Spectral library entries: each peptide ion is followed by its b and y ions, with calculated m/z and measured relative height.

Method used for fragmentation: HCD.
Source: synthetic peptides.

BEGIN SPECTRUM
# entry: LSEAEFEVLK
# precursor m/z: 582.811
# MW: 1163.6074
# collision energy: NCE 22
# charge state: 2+
m/z  Relative intensity  annotation
147.113  20  y1
201.123  100  b2
260.197  16  y2
330.166  19  b3
359.265  11  y3
382.713  1  y6^2
401.203  19  b4
482.753  19  y8^2
488.308  14  y4
526.269  20  y9^2
530.246  10  b5
635.376  31  y5
677.314  2  b6
764.419  31  y6
806.357  2  b7
835.456  49  y7
905.425  4  b8
964.499  68  y8
1018.509  3  b9
1051.531  45  y9
END SPECTRUM

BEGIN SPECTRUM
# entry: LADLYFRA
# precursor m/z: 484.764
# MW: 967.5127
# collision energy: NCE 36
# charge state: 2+
m/z  Relative intensity  annotation
185.128  32  b2
246.156  7  y2
300.155  41  b3
393.224  22  y3
556.288  56  y4
669.372  70  y5
723.371  1  b6
784.399  100  y6
855.436  55  y7
END SPECTRUM

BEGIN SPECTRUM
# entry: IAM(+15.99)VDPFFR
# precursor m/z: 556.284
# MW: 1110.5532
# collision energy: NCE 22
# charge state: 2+
m/z  Relative intensity  annotation
175.119  4  y1
185.128  23  b2
322.187  3  y2
332.164  31  b3
431.232  12  b4
464.223  100  y7^2
469.256  1  y3
499.742  52  y8^2
546.259  22  b5
566.309  57  y4
681.336  37  y5
780.404  39  y6
927.439  24  y7
937.449  2  b8
998.476  10  y8
END SPECTRUM

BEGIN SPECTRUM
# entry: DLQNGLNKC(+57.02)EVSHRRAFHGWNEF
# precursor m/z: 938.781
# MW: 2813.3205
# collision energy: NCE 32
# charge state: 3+
m/z  Relative intensity  annotation
229.118  46  b2
357.177  18  b3
471.220  4  b4
528.241  9  b5
772.369  6  y12^2
821.903  25  y13^2
886.424  10  y14^2
904.453  8  b15^2
966.440  34  y15^2
1030.487  25  y16^2
1087.509  62  y17^2
1144.051  20  y18^2
1172.561  85  y19^2
1229.583  100  y20^2
1293.612  18  y21^2
END SPECTRUM

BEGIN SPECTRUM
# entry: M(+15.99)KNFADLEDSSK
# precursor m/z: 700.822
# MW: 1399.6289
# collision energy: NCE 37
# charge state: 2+
m/z  Relative intensity  annotation
147.113  52  y1
234.145  55  y2
276.138  69  b2
321.177  100  y3
390.181  34  b3
436.204  89  y4
537.249  6  b4
563.257  1  y10^2
565.246  53  y5
608.286  5  b5
627.304  8  y11^2
678.330  65  y6
723.313  8  b6
793.357  52  y7
836.397  4  b7
864.395  60  y8
1011.463  54  y9
1080.467  1  b9
1125.506  52  y10
1253.601  5  y11
END SPECTRUM